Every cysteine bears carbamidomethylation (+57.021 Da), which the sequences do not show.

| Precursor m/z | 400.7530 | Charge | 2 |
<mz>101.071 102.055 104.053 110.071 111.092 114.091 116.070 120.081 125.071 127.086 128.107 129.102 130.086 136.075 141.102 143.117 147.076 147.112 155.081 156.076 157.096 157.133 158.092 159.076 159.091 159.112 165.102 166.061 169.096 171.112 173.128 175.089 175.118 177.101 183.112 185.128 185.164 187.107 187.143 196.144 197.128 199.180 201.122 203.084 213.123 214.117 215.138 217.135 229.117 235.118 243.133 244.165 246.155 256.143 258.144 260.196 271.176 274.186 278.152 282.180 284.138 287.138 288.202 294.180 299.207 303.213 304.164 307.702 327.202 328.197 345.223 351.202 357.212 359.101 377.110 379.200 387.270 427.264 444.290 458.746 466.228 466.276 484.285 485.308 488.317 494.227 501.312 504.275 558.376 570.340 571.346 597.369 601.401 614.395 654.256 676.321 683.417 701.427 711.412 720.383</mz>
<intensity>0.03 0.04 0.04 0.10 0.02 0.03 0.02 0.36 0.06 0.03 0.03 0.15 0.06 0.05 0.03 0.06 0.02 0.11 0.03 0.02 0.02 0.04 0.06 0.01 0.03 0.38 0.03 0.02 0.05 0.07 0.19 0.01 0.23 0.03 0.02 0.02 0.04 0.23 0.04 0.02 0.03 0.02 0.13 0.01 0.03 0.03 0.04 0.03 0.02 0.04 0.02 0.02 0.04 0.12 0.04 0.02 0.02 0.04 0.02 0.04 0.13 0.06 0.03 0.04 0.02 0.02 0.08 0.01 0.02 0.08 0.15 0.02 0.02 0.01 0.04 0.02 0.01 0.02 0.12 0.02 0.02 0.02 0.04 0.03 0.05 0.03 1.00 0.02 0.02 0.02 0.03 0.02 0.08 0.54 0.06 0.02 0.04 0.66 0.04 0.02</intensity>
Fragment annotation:
175.12  y1
288.20  y2
345.22  y3
444.29  y4
501.31  y5
614.40  y6
307.70  y6^2
701.43  y7
187.11  b2
357.21  b4
158.09  y1-17
271.18  y2-17
328.20  y3-17
427.26  y4-17
484.29  y5-17
597.37  y6-17
683.42  y7-18
169.10  b2-18
282.18  b3-18
159.11  a2
129.10  internal GV-28
143.12  internal IG-28
157.10  internal GV
171.11  internal IG
173.13  internal SI-28
183.11  internal SI-18
201.12  internal SI
214.12  internal GVG
258.14  internal SIG
327.20  internal IGVG
ID: VSIGVGLR
Estimated confidence: 0.99
Mods: none; Chemical formula: C35H65N11O10; Theoretical neutral mass: 799.4916 Da; Mass error: -0.2 ppm; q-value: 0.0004; Protein: Heterogeneous nuclear ribonucleoprotein R-like (LOC116302305, A0A6P8IKW7); Location: 17-24; Measured neutral mass: 799.491 Da; Cleavage: one end was not made by the enzyme; Order not shown by the fragments: none

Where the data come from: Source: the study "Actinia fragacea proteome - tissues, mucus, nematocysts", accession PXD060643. Taxonomy: Actinia fragacea. Protease: trypsin. The peptide ions were fragmented by HCD; the mass spectrometer was Q Exactive HF.